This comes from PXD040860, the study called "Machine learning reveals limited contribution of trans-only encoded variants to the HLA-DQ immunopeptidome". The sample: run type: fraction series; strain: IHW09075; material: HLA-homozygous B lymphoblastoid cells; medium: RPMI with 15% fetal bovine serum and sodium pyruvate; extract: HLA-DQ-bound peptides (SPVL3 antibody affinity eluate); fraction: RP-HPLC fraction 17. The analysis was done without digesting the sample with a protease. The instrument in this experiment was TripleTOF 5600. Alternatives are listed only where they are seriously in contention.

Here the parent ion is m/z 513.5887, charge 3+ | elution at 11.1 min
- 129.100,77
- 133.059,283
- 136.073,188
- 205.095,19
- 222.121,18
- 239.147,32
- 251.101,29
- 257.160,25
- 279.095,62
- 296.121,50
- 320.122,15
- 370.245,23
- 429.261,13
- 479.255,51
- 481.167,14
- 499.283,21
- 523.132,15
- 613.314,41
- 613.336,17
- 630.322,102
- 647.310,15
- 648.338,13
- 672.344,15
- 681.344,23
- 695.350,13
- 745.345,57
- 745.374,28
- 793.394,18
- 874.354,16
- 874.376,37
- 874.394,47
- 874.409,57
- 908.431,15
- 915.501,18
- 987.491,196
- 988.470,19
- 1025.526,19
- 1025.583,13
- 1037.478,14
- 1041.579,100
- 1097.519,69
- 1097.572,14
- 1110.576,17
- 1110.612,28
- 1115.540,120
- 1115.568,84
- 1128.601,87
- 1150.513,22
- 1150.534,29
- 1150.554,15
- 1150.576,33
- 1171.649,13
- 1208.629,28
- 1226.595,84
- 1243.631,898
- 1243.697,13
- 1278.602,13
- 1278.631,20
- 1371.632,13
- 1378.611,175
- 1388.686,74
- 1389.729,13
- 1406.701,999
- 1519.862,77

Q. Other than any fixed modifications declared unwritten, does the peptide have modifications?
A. Modifications to report: none.

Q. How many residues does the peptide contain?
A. 13 amino acid residues.

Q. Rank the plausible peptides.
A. KQLEDGRTLSDYN
Estimated confidence: secure, 99%
Lower-ranked matches: none found

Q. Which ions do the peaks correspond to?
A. b12 (1406.701); b11 (1243.631); y1 (133.059); imm Y (136.073); b9 (1041.579); b10 (1128.601); b11-NH3 (1226.595); b12-H2O (1388.686); y2-NH3 (279.095); y2 (296.121); b11-H2O^2 (613.314); b2-H2O (239.147); b2 (257.160); b3 (370.245); b4 (499.283); b10-H2O (1110.576); y8-NH3 (908.431); y4-NH3 (481.167); b12-NH3^2 (695.350)

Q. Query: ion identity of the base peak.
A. m/z 1406.701 represents b12, namely the first 12 residues (KQLEDGRTLSDY), charge 1+.